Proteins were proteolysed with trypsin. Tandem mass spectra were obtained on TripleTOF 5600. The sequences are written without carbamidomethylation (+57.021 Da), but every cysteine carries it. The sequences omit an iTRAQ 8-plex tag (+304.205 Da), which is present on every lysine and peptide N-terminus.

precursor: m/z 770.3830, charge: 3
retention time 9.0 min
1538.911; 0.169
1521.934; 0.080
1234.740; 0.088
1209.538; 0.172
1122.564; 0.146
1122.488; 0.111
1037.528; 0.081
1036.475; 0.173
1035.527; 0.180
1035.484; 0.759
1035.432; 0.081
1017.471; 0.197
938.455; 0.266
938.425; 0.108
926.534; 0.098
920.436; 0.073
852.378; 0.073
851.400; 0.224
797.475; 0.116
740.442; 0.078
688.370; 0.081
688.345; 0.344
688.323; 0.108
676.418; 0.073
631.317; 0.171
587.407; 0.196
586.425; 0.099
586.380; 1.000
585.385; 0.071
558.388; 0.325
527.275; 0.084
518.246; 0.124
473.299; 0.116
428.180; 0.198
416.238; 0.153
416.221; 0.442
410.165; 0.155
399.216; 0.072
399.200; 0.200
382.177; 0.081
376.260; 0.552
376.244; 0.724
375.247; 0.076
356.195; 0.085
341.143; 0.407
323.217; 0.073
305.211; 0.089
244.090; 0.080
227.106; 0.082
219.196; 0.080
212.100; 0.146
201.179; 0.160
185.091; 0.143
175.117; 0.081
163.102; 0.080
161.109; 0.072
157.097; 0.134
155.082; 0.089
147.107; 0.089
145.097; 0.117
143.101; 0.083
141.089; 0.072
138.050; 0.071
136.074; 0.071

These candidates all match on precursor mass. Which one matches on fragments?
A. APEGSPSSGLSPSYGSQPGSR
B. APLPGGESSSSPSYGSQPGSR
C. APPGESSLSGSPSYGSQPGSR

(B)
b and y ions that find a matching peak: 10 for A, 14 for B and 10 for C.

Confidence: very strong, 99%
Peak annotations: 175.117 (y1); 416.221 (y4); 631.317 (y6); 688.345 (y7); 851.400 (y8); 938.425 (y9); 1035.484 (y10); 518.246 (y10++); 1122.488 (y11); 1209.538 (y12); 376.244 (b1); 473.299 (b2); 586.380 (b3); 740.442 (b5); 797.475 (b6); 926.534 (b7); 399.200 (y4-NH3); 920.436 (y9-H2O); 1017.471 (y10-H2O); 558.388 (a3); 155.082 (internal-PG); 157.097 (internal-SP-CO); 185.091 (internal-SP); 212.100 (internal-PGG); 244.090 (internal-GGE); 341.143 (internal-PGGE); 136.074 (Imm-Y); 305.211 (tag ion)